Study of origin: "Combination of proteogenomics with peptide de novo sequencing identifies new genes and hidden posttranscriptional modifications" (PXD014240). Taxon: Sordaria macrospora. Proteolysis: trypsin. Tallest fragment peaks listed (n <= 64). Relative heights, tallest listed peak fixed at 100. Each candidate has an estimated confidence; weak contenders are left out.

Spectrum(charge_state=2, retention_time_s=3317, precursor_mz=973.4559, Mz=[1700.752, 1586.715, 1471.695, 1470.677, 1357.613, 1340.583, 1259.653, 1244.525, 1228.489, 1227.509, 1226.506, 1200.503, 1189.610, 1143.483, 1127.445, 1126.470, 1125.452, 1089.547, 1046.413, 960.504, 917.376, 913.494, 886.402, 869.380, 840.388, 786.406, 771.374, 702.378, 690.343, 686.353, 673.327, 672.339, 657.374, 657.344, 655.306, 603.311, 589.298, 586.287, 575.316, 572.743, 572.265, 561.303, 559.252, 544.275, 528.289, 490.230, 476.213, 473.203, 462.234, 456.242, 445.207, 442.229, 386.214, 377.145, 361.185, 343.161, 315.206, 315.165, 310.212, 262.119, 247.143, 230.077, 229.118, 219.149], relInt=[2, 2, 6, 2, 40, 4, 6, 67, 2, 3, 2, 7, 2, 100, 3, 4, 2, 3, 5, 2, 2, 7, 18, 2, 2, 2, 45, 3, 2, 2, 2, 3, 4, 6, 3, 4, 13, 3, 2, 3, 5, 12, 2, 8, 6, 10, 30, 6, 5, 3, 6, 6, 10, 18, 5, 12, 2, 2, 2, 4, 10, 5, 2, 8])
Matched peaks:
m/z 386.214: y4
m/z 528.289: y6
m/z 771.374: y8
m/z 886.402: y9
m/z 1046.413: y10
m/z 1143.483: y11
m/z 1244.525: y12
m/z 1357.613: y13
m/z 1470.677: y14
m/z 247.143: b2
m/z 361.185: b3
m/z 476.213: b4
m/z 589.298: b5
m/z 702.378: b6
m/z 869.380: y9-17
m/z 1125.452: y11-18
m/z 1126.470: y11-17
m/z 1226.506: y12-18
m/z 1227.509: y12-17
m/z 1340.583: y13-17
m/z 572.265: b5-17
m/z 786.406: b7-17
m/z 219.149: a2
m/z 561.303: a5
m/z 229.118: internal DI
m/z 230.077: internal ND
m/z 262.119: internal FN
m/z 343.161: internal NDI
m/z 377.145: internal FND
m/z 456.242: internal NDII
m/z 490.230: internal FNDI
Proposed peptides:
  VFNDIITPC(cam)N(deam)NEAAGPGR, 0.98
Modified residues: carbamidomethylation on C9 and deamidation on N10
Chemical formula: C82H128N24O29S
Mass error: -1.4 ppm
Intensity explained: 80%
Bond coverage: 11 of 17
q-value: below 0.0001
Protein match: Uncharacterized protein (SMACR_02523, A0A8S8ZLI7)
Species: Sordaria macrospora
Stretches of unproven order: V1-F2, N11-E12, G15-R18